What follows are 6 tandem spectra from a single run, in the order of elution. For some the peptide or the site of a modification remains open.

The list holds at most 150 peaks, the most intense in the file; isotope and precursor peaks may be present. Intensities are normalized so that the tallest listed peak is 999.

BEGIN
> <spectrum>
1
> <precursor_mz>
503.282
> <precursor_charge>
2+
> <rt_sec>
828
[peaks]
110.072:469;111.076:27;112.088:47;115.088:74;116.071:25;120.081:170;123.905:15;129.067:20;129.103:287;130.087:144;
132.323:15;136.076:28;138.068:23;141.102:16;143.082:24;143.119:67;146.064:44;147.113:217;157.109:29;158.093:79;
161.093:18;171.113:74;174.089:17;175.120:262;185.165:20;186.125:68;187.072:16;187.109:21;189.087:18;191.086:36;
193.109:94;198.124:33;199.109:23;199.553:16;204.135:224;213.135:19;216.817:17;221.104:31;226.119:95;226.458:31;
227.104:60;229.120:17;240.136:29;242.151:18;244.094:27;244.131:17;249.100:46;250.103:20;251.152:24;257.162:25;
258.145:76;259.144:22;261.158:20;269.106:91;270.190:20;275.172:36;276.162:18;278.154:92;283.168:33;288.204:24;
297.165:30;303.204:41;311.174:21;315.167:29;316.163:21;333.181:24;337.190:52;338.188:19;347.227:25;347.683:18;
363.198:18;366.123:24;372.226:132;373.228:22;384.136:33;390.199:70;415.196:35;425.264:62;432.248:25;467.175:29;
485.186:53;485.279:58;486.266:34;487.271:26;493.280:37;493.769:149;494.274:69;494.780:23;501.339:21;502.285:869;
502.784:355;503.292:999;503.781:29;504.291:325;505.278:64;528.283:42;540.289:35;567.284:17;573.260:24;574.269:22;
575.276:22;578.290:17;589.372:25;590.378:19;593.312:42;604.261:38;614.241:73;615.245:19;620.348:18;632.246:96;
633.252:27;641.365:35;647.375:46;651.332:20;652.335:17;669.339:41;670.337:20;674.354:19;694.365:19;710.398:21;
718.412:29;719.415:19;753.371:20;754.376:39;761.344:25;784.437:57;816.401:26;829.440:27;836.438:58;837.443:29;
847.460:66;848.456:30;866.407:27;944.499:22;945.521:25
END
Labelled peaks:
| m/z | ion |
|---|---|
| 175.120 | y1 +R |
| 363.198 | y3 +ST |
| 589.372 | y5 +IL |
| 718.412 | y6 +E |
| 847.460 | y7 +E |
| 415.196 | b3 +REE |
| 528.283 | b4 +I |
| 641.365 | b5 +L |
| 829.440 | b7 +ST |
| 157.109 | y1-H2O |
| 158.093 | y1-NH3 |
| 259.144 | y2-NH3 |
| 710.398 | b6-H2O |
| 493.280 | prec-H2O++ |
| 493.769 | prec-NH3++ |
| 502.285 | prec++ |
| 112.088 | immonium R-NH3 |
| 494.274 | prec-NH3++ iso1 |
| 494.780 | prec-NH3++ iso2 |
| 502.784 | prec++ iso1 |
| 590.378 | y5 iso1 |
| 719.415 | y6 iso1 |
| 848.456 | y7 iso1 |
Assignment: REEILSTR at M+2
Confidence in the match: good
Calculated monoisotopic mass: 1002.5458 Da | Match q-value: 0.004

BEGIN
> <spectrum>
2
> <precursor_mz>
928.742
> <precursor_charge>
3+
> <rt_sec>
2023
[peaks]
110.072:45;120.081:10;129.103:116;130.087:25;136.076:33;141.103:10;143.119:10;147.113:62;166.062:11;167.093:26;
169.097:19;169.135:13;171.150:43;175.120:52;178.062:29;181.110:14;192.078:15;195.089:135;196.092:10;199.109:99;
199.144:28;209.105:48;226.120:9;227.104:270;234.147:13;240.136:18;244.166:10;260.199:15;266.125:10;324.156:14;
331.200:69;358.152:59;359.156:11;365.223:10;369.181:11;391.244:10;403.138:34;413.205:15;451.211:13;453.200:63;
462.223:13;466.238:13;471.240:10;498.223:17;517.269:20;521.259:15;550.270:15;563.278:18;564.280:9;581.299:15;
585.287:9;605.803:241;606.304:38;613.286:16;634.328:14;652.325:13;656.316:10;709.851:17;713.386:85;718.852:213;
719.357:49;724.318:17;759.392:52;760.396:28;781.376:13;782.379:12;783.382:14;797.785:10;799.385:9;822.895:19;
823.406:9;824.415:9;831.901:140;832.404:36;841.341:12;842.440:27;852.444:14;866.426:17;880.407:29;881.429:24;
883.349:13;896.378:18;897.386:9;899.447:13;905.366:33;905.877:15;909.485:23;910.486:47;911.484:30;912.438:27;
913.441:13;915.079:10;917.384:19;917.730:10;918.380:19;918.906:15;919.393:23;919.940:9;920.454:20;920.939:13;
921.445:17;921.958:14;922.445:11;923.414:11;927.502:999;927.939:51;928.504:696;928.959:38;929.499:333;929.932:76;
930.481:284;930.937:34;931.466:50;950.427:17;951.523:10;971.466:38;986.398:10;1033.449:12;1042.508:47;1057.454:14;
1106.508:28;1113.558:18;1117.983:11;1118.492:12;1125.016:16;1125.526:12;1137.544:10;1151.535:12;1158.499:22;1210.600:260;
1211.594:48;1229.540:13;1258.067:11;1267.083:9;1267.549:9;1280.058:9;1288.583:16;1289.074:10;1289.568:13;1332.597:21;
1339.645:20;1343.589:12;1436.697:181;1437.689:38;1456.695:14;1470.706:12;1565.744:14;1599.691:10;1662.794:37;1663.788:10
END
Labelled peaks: no ion series assigned
Assignment: none found

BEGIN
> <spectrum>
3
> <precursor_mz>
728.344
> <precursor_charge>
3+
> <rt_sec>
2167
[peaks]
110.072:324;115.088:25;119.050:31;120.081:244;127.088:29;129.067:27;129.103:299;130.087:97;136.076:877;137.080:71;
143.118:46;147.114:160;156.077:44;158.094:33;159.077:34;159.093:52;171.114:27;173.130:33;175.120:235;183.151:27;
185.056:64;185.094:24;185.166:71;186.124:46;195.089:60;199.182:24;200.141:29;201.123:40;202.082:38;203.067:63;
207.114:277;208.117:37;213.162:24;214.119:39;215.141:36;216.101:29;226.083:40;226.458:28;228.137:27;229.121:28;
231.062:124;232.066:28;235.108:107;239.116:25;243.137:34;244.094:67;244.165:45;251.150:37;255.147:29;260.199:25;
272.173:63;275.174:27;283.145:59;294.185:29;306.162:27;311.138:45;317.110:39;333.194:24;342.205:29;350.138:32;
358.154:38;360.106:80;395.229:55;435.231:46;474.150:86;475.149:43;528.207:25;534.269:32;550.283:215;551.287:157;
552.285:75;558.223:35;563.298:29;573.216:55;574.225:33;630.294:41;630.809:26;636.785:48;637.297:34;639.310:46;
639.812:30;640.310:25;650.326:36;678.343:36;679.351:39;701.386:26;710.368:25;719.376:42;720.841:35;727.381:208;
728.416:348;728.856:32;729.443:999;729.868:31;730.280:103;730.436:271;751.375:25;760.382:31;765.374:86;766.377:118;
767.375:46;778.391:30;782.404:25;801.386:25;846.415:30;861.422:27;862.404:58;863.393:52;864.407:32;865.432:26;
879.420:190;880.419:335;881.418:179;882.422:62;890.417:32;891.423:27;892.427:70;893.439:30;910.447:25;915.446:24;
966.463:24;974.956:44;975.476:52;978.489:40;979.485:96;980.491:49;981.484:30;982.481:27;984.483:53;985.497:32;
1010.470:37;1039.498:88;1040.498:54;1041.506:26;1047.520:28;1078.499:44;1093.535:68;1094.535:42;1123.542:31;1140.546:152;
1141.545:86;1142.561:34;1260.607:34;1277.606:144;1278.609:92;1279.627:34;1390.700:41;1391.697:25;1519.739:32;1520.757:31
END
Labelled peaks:
| m/z | ion |
|---|---|
| 175.120 | y1 +R |
| 272.173 | y2 +P |
| 435.231 | y3 +Y |
| 563.298 | y4 +Q |
| 650.326 | y5 +S |
| 778.391 | y6 +Q |
| 892.427 | y7 +N |
| 1039.498 | y8 +F |
| 1140.546 | y9 +T |
| 1277.606 | y10 +H |
| 639.310 | y10++ |
| 1390.700 | y11 +I |
| 1519.739 | y12 +E |
| 760.382 | y12++ |
| 974.956 | y16++ |
| 1010.470 | y17++ +A |
| 235.108 | b2 +YA |
| 350.138 | b3 +N(+0.98) |
| 158.094 | y1-NH3 |
| 255.147 | y2-NH3 |
| 1123.542 | y9-NH3 |
| 630.294 | y10-H2O++ |
| 751.375 | y12-H2O++ |
| 865.432 | y14-NH3++ |
| 966.463 | y16-NH3++ |
| 637.297 | b11-H2O++ |
| 207.114 | a2 |
| 317.110 | int. N(+0.98)SN |
| 110.072 | immonium H |
| 120.081 | immonium F |
| 136.076 | immonium Y |
| 137.080 | immonium Y iso1 |
| 208.117 | a2 iso1 |
| 639.812 | y10++ iso1 |
| 640.310 | y10++ iso2 |
| 1040.498 | y8 iso1 |
| 1041.506 | y8 iso2 |
| 1141.545 | y9 iso1 |
| 1278.609 | y10 iso1 |
| 1391.697 | y11 iso1 |
Assignment: YAN(+0.98)SNIEIHTFNQSQYPR
Confidence in the match: good
Not ruled out: YANSN(+0.98)IEIHTFNQSQYPR [speculative]
Same sequence; the site is what is uncertain.
Calculated monoisotopic mass: 2182.0079 Da | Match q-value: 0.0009

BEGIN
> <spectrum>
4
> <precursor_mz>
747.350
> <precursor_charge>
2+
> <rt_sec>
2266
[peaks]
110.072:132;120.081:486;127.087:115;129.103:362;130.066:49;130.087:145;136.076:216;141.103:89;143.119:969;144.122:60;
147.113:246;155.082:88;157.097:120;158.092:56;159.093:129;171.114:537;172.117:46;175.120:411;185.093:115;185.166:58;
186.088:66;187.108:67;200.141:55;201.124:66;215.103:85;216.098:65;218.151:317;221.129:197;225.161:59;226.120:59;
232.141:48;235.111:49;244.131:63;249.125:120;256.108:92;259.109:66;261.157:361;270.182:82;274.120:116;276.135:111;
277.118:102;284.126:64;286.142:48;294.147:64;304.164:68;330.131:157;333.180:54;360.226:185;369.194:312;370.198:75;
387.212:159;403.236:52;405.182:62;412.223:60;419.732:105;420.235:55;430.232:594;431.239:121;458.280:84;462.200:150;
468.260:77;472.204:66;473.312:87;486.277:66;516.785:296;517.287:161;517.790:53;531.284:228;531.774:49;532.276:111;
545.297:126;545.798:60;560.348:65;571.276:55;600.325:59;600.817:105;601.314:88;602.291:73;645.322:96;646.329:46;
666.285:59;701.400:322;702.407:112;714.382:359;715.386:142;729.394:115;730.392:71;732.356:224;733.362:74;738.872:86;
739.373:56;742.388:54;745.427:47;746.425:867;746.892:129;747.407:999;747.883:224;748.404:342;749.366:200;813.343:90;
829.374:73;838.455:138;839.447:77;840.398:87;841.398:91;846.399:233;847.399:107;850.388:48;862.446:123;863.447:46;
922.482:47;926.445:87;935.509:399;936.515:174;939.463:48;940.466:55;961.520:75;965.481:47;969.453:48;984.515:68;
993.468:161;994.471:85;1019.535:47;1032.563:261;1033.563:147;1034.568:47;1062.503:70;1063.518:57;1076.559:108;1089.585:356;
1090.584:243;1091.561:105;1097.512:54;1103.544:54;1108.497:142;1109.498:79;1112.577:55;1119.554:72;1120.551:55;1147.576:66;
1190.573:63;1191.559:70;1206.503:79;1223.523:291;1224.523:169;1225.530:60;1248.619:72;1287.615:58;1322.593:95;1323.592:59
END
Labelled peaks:
| m/z | ion |
|---|---|
| 147.113 | y1 +K |
| 218.151 | y2 +A |
| 333.180 | y3 +D |
| 430.232 | y4 +P |
| 531.284 | y5 +T |
| 645.322 | y6 +N |
| 732.356 | y7 +S |
| 846.399 | y8 +N |
| 993.468 | y9 +F |
| 1108.497 | y10 +D |
| 1223.523 | y11 +D |
| 1322.593 | y12 +V |
| 171.114 | b2 +GI |
| 270.182 | b3 +V |
| 129.103 | y1-H2O |
| 130.087 | y1-NH3 |
| 200.141 | y2-H2O |
| 201.124 | y2-NH3 |
| 412.223 | y4-H2O |
| 829.374 | y8-NH3 |
| 1206.503 | y11-NH3 |
| 143.119 | a2 |
| 284.126 | int. PDA |
| 330.131 | int. VDD |
| 120.081 | immonium F |
| 144.122 | a2 iso1 |
| 172.117 | b2 iso1 |
| 431.239 | y4 iso1 |
| 646.329 | y6 iso1 |
| 733.362 | y7 iso1 |
| 847.399 | y8 iso1 |
| 994.471 | y9 iso1 |
| 1109.498 | y10 iso1 |
| 1224.523 | y11 iso1 |
| 1225.530 | y11 iso2 |
| 1323.592 | y12 iso1 |
Assignment: GIVDDFNSNTPDAK at M+1
Confidence in the match: firm
Calculated monoisotopic mass: 1491.6842 Da | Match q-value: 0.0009

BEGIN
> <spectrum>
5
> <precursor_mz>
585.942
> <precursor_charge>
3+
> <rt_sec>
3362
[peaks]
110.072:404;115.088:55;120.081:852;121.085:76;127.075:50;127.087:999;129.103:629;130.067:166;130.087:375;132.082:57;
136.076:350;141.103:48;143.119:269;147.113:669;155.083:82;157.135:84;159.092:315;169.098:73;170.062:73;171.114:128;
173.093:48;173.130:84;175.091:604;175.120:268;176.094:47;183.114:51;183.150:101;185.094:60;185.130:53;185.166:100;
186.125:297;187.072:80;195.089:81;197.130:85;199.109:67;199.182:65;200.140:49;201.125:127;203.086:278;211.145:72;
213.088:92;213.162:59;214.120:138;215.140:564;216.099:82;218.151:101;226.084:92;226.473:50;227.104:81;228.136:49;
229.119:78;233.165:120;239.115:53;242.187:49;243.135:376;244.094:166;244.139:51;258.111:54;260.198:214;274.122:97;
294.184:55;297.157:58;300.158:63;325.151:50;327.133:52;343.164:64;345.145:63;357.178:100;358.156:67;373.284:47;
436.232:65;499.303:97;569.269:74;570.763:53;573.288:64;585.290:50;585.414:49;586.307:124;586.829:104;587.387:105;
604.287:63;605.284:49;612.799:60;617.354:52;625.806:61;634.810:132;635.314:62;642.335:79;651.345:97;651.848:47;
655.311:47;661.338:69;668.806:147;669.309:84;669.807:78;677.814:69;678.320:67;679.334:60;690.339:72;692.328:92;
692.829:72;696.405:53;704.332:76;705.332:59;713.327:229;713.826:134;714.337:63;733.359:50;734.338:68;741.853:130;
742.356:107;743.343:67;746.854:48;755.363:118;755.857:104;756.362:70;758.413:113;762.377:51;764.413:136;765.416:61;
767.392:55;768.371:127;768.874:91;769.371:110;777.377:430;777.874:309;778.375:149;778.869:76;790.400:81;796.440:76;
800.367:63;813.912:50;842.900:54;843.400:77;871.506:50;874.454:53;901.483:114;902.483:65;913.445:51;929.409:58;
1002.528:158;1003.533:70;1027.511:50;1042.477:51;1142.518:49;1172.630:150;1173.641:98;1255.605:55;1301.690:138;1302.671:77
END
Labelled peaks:
| m/z | ion |
|---|---|
| 147.113 | y1 +K |
| 218.151 | y2 +A |
| 573.288 | y5 +PEE |
| 692.328 | y13++ |
| 741.853 | y14++ +V |
| 777.377 | y15++ +A |
| 842.900 | y16++ +M |
| 203.086 | b2 +AM |
| 274.122 | b3 +A |
| 129.103 | y1-H2O |
| 130.087 | y1-NH3 |
| 200.140 | y2-H2O |
| 201.125 | y2-NH3 |
| 733.359 | y14-NH3++ |
| 768.371 | y15-H2O++ |
| 175.091 | a2 |
| 176.094 | a2 iso1 |
| 692.829 | y13++ iso1 |
| 742.356 | y14++ iso1 |
| 768.874 | y15-H2O++ iso1 |
| 769.371 | y15-H2O++ iso2 |
| 777.874 | y15++ iso1 |
| 778.375 | y15++ iso2 |
| 843.400 | y16++ iso1 |
Assignment: AMAVDTSVLGLSPEEAK + a calcium ion in place of two protons (+37.947 Da) (site open)
Confidence in the match: speculative

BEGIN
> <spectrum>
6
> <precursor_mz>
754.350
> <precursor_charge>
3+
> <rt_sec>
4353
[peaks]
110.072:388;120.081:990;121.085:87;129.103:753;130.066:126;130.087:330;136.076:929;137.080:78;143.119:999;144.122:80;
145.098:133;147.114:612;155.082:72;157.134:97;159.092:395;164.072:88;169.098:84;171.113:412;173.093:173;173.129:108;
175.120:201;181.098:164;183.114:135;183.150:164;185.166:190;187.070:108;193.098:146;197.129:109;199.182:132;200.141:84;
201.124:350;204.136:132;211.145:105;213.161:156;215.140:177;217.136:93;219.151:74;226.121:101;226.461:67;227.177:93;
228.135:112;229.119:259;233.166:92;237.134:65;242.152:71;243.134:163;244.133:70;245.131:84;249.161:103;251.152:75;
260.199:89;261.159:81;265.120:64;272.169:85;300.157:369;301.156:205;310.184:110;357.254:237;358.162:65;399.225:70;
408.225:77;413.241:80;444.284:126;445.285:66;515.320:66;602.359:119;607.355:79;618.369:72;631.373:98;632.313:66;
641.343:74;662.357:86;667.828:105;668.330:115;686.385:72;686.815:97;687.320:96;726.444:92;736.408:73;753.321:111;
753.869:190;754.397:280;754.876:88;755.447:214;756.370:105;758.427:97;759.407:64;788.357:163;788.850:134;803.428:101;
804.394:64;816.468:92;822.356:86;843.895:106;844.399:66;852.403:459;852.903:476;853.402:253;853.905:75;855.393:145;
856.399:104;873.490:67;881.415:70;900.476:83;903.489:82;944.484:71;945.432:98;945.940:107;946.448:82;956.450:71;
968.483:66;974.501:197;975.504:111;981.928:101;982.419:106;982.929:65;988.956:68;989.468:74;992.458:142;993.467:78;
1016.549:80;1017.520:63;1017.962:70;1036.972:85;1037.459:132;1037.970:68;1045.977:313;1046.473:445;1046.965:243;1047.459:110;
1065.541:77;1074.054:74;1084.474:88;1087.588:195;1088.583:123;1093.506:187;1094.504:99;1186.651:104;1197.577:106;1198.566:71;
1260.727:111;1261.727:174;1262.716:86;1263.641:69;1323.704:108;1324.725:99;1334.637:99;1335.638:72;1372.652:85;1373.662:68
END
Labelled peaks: no ion series assigned
Assignment: unknown

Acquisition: Digest: trypsin. The technique used to fragment the peptides was HCD.